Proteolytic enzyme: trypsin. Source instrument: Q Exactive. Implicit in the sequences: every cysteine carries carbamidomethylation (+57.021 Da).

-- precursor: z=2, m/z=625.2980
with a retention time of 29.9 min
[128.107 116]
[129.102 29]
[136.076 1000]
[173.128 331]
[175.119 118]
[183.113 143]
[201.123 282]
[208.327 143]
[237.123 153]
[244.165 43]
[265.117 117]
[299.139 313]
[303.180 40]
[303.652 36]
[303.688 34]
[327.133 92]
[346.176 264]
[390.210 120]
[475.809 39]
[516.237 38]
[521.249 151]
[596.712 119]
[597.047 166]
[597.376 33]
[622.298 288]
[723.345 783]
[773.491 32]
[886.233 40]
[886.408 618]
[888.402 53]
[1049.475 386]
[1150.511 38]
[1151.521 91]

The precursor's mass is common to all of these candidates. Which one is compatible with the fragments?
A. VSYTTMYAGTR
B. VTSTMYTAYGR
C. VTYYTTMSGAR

(C)

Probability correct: 99%
What each peak is: 136.076 (imm. Y); 173.128 (a2); 175.119 (y1); 183.113 (b2-H2O); 201.123 (b2); 237.123 (internal TY-CO); 265.117 (internal TY); 299.139 (internal YY-CO); 303.180 (y3); 327.133 (internal YY); 346.176 (b3-H2O); 390.210 (y4); 516.237 (y9-H2O^2); 521.249 (y5); 622.298 (y6); 723.345 (y7); 886.408 (y8); 1049.475 (y9); 1150.511 (y10)